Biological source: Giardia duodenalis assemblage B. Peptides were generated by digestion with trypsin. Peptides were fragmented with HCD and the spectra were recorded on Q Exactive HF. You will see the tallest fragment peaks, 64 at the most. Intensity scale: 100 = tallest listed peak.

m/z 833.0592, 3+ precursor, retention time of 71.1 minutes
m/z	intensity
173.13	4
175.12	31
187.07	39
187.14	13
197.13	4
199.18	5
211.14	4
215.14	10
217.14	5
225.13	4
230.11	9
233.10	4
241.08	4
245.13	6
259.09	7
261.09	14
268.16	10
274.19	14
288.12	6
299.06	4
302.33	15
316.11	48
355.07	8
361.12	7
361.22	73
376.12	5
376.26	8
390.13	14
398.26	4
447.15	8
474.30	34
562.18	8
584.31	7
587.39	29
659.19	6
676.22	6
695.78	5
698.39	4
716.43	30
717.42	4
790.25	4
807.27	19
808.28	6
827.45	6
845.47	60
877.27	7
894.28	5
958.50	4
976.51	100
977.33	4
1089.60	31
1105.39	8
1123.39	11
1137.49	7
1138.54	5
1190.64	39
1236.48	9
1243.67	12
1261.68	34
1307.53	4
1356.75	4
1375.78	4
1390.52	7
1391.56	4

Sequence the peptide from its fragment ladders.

Precursor: m/z 833.0592; charge: 3+; neutral mass: 2496.156 Da.

y-ion series, C-terminus onward, starting at 19.018 (water plus a proton):
y1 175.12: +156.10 = R
y2 274.19: +99.07 = V
y3 361.22: +87.03 = S
y4 474.30: +113.08 = L/I
y5 587.39: +113.09 = L/I
y6 716.43: +129.04 = E
y7 845.47: +129.04 = E
y8 976.51: +131.04 = M
y9 1089.60: +113.09 = L/I
y10 1190.64: +101.04 = T
y11 1261.68: +71.04 = A
Final y -> MH+: 1235.48 = an unread stretch

b ladder (N-terminus first), start = proton (1.007):
b 187.07: +186.06 = possibly W, or A + D, or E + G
b 316.11: +129.04 = E
b 447.15: +131.04 = M
b 562.18: +115.03 = D
b 676.22: +114.04 = N
b 807.27: +131.05 = M
b 1236.48: +429.21 = an unread stretch
b 1307.53: +71.05 = A

Combined: [186.06]EMDNM[429.21]ATLMEELLSVR. These steps give only the mass of each gap. Leu and Ile weigh the same, so both are written L.

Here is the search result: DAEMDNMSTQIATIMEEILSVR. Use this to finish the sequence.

186.06 Da is DA, whose residues add up to 186.064.
429.21 Da is STQI, whose residues add up to 429.222.
The peptide's calculated mass is 2496.155 Da.

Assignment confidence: 99%
Assigned peaks: 175.12: y1, 187.07: b2, 187.14: internal-TI-28, 197.13: internal-TI-18, 215.14: internal-TI, 217.14: internal-IM-28, 230.11: internal-TQ, 233.10: internal-EM-28, 241.08: internal-EE-18, 245.13: internal-IM, 259.09: internal-EE, 261.09: internal-EM, 274.19: y2, 288.12: a3, 316.11: b3, 361.12: internal-MDN, 361.22: y3, 376.12: internal-EMD, 390.13: internal-MEE, 447.15: b4, 474.30: y4, 562.18: b5, 587.39: y5, 676.22: b6, 716.43: y6, 807.27: b7, 845.47: y7, 877.27: b8-17, 958.50: y8-18, 976.51: y8, 977.33: b9-18, 1089.60: y9, 1105.39: b10-18, 1190.64: y10, 1236.48: b11, 1243.67: y11-18, 1261.68: y11, 1307.53: b12, 1356.75: y12-18, 1391.56: b13-17